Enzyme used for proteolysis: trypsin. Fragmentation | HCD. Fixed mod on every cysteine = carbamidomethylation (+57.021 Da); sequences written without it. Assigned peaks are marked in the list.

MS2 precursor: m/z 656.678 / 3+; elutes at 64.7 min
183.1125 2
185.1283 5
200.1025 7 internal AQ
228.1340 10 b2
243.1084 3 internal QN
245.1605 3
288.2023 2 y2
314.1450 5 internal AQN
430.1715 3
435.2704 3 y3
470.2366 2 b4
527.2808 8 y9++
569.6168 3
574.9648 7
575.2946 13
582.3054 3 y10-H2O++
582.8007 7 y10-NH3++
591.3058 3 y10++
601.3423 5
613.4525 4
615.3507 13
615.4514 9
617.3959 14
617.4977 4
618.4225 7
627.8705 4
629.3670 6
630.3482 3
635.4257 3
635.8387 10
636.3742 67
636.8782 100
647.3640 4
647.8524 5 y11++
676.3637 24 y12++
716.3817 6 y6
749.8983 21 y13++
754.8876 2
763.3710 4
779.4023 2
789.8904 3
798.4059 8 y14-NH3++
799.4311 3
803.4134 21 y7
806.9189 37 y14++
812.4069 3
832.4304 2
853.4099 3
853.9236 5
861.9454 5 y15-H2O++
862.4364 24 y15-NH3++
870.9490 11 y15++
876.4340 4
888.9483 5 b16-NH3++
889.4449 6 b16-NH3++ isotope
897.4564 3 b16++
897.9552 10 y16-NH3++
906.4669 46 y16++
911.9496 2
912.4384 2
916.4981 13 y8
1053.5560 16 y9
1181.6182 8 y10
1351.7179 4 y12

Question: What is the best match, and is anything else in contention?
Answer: (carb)-IAQNFGLQHLSSGHFLR
P(correct): 0.99